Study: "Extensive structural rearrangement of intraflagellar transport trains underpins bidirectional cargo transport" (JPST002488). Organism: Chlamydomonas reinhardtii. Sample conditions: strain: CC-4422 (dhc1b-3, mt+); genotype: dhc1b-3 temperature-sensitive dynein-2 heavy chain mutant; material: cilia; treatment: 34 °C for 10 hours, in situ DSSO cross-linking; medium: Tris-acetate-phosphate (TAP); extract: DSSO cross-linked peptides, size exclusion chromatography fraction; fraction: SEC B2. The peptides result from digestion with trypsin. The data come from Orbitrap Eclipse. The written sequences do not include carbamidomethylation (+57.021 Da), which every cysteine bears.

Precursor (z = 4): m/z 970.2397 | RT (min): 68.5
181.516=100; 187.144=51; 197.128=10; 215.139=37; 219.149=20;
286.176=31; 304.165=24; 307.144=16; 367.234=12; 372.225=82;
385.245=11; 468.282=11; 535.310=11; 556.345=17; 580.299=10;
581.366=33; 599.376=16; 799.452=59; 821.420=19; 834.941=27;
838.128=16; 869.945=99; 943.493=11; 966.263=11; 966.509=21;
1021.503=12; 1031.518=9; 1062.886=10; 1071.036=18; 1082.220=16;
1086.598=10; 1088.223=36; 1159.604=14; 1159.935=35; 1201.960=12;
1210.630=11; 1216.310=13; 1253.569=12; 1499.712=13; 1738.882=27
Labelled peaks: 219.149 a(2) | 304.165 b(3) | 307.144 y(2) | 580.299 y(15)³⁺ | 821.420 y(14)²⁺ | 869.945 y(15)²⁺ | 1738.882 y(15)
Possible sequences: {"FVGMMQYDGDLKLPANFLVPPPLIEHVSGEYLCK": "60%"}
Measured neutral mass: 3876.930 Da